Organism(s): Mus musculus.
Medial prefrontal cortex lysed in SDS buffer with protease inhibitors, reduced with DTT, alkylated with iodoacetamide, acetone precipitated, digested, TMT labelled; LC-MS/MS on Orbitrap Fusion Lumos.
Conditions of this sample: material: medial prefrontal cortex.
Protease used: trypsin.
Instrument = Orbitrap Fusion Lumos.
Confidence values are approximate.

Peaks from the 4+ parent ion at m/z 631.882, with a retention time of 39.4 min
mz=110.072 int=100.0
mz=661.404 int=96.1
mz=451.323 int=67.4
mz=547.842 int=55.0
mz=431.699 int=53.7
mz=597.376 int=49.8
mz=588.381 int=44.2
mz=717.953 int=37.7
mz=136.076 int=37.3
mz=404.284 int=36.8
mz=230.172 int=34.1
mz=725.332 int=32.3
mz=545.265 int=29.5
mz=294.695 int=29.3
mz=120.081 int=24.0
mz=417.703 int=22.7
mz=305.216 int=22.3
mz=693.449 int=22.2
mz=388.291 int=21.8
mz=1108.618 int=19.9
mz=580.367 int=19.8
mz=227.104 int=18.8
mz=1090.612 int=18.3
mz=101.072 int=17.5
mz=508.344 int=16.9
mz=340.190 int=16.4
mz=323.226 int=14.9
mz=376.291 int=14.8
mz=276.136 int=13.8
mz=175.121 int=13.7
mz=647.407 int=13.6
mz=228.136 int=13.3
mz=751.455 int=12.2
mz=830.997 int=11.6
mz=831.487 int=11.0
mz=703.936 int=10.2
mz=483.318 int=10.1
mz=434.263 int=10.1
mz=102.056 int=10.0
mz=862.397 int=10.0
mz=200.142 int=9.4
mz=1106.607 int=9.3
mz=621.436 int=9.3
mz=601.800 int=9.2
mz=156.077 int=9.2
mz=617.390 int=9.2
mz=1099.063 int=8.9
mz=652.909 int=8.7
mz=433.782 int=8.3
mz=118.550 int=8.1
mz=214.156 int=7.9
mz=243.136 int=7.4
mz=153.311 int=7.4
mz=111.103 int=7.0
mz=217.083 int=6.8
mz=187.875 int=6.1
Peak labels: Imm-Q at 101.072 | Imm-E at 102.056 | Imm-H at 110.072 | Imm-Y at 136.076 | VQ-CO internal at 200.142 | PE internal at 227.104 | VQ internal at 228.136 | EL internal at 243.136 | y2++ at 294.695 | whole tag at 305.216 | LPE internal at 340.190 | b2++ at 433.782 | b1+ at 434.263 | y1+ at 451.323 | b3++ at 483.318 | b4++ at 547.842 | y2+ at 588.381 | b5++ at 597.376 | b6++ at 661.404 | b7++ at 717.953 | y3+ at 751.455 | b9++ at 830.997 | y6+ at 1090.612
Ranking:
* (tmtpro)-EK(tmtpro)VEVQLPELYHK(tmtpro) [almost certain, 99%]
Elemental formula: C98[13C]21H193N21[15N]6O31 | Calculated monoisotopic mass: 2523.4882 Da | Cleavages seen: 11 of 12 | Taxon: Mus musculus | Neutral mass: 2523.499 Da | Residues whose order the peaks leave open: P8-E9